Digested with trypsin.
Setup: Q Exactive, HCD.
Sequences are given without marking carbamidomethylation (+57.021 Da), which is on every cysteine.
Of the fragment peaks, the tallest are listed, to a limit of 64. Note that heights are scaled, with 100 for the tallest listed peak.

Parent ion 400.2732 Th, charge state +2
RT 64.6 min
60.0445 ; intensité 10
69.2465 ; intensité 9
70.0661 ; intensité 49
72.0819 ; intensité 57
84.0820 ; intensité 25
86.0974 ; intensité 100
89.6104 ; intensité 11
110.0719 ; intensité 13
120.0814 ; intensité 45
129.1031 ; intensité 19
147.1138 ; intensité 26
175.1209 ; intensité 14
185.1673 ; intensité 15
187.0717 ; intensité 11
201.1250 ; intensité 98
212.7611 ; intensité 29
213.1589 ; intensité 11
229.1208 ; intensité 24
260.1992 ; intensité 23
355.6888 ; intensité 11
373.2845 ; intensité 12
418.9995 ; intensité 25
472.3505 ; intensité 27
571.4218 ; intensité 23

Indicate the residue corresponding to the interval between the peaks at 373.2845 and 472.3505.
They sit 99.0660 apart, and that matches valine (V) (residue mass 99.0684).

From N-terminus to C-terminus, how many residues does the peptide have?
Residues: 7.

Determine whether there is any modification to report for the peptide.
No.

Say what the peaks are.
y1 147.11
y2 260.20
y3 373.28
y4 472.35
y5 571.42
b2 229.12
y1-H2O 129.10
a2 201.13
immonium V 72.08
immonium K-NH3 84.08
immonium L/I 86.10

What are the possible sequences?
DLVVILK
How sure: 99%

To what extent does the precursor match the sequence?
Theoretical m/z = 400.2680, thus error = +12.9 ppm.